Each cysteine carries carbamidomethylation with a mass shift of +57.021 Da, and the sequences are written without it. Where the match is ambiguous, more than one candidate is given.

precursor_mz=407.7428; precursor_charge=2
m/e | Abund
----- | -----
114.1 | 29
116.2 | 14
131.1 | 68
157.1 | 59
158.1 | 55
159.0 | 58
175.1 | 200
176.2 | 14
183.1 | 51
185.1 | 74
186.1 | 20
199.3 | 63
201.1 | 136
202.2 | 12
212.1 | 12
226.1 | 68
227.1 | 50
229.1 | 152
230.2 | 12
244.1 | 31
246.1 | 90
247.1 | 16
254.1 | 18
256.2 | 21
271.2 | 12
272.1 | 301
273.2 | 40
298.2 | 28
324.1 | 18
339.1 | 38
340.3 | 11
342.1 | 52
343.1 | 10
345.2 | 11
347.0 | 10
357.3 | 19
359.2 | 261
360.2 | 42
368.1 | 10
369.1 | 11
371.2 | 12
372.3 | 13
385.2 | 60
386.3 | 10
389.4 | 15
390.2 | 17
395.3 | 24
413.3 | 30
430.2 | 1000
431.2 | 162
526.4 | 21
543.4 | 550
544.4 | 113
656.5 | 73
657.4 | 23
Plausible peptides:
1. [Carbamyl]-DLLALAR [80%]
2. something else [20%]
Assigned peaks: 175.1 -> y1 | 246.1 -> y2 | 359.2 -> y3 | 430.2 -> y4 | 543.4 -> y5 | 656.5 -> y6 | 159.0 -> b1 | 272.1 -> b2 | 385.2 -> b3 | 157.1 -> y1-H2O | 229.1 -> y2-NH3 | 342.1 -> y3-NH3 | 413.3 -> y4-NH3 | 526.4 -> y5-NH3 | 131.1 -> a1 | 244.1 -> a2 | 360.2 -> y3 M+1 | 386.3 -> b3 M+1 | 431.2 -> y4 M+1 | 544.4 -> y5 M+1 | 657.4 -> y6 M+1

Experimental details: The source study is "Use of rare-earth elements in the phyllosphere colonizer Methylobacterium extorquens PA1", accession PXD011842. Sample: Methylorubrum extorquens PA1. Sample details: strain: PA1; material: bacterial cells. The protease used was trypsin. Mass spectrometer Orbitrap Fusion, fragmentation HCD. Low-resolution MS/MS; allow 0.5 m/z on fragment masses.